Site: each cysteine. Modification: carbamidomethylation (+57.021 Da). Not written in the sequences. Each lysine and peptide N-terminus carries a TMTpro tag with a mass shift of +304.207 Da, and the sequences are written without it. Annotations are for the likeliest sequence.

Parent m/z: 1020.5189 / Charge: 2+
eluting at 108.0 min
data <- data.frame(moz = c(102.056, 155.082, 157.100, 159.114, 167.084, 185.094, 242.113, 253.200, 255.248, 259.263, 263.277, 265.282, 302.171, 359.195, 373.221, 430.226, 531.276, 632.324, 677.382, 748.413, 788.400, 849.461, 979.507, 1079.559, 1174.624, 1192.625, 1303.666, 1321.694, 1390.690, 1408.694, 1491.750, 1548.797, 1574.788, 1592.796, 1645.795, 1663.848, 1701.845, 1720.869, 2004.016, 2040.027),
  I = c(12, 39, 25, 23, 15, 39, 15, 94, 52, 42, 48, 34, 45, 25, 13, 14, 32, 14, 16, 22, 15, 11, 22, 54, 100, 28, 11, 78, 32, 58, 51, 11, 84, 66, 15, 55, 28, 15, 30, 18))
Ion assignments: y3 +PSV at 302.171, y4 +G at 359.195, y5 +A at 430.226, y6 +T at 531.276, y7 +T at 632.324, b4 at 677.382, b5 +A at 748.413, b6 +T at 849.461, b8 +ET at 1079.559, b9 +L at 1192.625, b10 +E at 1321.694, b11 +S at 1408.694, b9-H2O at 1174.624, b10-H2O at 1303.666, b11-H2O at 1390.690, b12-H2O at 1491.750, b13-H2O at 1592.796, b14-H2O at 1663.848, b15-H2O at 1720.869, parent at 2040.027, int(GP) at 155.082, int(GPS) at 242.113, imm. E at 102.056
ID: ETAAATETLESTTAGPSV
Probability correct: 0.99
PTMs: only the fixed ones
Chemical formula: C79[13C]7H143N19[15N]2O35
Mass error: +0.1 ppm
Intensity explained: 58%
From protein: Lysine--tRNA ligase (KARS1, P37879)
Species: Cricetulus griseus
Measured neutral mass: 2039.023 Da

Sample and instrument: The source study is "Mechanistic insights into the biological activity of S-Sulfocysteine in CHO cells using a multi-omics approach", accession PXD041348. The sample derives from Cricetulus griseus. Experimental condition: run type: fraction series; strain: CHO-K1 GS; material: cells; extract: tryptic peptides, high pH reversed-phase fraction; fraction: fraction 1. Enzymatic digestion was performed using trypsin. These spectra were measured on timsTOF Pro.